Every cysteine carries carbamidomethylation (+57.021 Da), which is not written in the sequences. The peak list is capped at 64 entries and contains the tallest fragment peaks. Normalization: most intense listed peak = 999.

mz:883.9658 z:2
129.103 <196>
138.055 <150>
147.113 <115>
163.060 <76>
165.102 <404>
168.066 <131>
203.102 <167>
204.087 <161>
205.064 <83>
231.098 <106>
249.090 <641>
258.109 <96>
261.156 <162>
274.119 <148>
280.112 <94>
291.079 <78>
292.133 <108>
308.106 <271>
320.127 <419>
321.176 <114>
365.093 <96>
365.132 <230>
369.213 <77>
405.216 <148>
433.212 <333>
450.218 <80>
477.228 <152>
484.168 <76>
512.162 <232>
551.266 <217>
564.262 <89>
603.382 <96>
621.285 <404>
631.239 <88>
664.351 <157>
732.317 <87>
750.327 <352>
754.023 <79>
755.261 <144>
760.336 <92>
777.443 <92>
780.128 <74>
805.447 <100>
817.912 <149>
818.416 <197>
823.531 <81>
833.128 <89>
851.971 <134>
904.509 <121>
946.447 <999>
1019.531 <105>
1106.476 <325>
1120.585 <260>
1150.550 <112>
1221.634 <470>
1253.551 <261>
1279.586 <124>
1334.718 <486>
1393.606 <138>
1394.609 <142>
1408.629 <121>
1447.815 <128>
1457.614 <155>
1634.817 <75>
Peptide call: M(+15.99)TAILTTDVSDKAGSIK
Match probability: 0.50
Competing matches: M(+15.99)TAILTTDVSDKAGSLK - 0.50
Leucine and isoleucine cannot be told apart here.
Explained peaks, taking the likeliest candidate:
y1-H2O	129.103
y1	147.113
b2	249.090
a3	292.133
b3	320.127
b4-CH4SO	369.213
a4	405.216
b4	433.212
y6	603.382
y8	805.447
y9	904.509
y10	1019.531
y11	1120.585
y12	1221.634
y13	1334.718
Likely also present: FCGM(+15.99)FCPVEGSSENK, 2+, precursor 882.86. Ions: y2 261.156, b2 308.106, y4 477.228, b4 512.162, y5 564.262, y6 621.285, y7 750.327, y9 946.447, y10 1106.476, y11 1253.551

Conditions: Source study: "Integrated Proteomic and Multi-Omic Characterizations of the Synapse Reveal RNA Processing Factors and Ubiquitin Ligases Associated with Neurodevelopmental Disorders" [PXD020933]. The study's record names Homo sapiens and Mus musculus. Conditions of this sample: strain: hiPSC-derived induced neurons; material: induced neurons; time: 3 weeks; extract: postsynaptic density fraction. The proteins underwent trypsin digestion. How were the spectra acquired? On Q Exactive, using HCD.